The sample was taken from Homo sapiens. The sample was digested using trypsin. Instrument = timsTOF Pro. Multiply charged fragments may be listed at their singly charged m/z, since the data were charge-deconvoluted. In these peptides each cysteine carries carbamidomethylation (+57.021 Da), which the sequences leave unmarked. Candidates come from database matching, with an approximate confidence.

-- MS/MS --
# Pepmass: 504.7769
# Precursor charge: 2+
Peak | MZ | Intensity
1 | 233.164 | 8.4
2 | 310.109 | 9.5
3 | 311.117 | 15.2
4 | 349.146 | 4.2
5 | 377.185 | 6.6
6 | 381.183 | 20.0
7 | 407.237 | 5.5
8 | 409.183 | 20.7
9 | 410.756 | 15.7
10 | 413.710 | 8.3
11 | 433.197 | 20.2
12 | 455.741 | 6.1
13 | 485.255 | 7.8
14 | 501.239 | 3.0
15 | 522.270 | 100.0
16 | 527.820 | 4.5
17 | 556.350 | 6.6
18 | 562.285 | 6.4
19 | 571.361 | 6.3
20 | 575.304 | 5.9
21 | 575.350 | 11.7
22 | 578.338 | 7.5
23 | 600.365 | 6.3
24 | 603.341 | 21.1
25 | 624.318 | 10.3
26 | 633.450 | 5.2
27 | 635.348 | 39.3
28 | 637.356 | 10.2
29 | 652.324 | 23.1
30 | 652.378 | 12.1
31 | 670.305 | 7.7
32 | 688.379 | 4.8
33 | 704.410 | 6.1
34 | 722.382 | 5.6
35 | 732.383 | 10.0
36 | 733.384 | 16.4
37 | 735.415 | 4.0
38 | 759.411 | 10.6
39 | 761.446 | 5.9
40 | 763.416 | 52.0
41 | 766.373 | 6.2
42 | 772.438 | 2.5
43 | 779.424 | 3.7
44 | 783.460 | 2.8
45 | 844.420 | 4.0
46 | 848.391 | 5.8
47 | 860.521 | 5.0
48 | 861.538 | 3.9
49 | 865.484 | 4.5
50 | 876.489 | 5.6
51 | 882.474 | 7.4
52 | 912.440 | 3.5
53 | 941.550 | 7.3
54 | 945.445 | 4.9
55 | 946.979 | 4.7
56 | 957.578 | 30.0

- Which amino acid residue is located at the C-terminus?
  N (asparagine).

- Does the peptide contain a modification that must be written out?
  None.

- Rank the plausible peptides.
  DGHVILQLN - strong, 95%

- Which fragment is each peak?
  522.270: b5; 763.416: b7; 635.348: b6; 409.183: b4; 381.183: a4; 310.109: b3; 600.365: y5; 876.489: b8; 407.237: internal GHVI; 735.415: a7

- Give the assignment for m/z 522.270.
  Peak m/z 522.270 -> b5: the first 5 residues (DGHVI), charge 1+.

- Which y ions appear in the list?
  y5.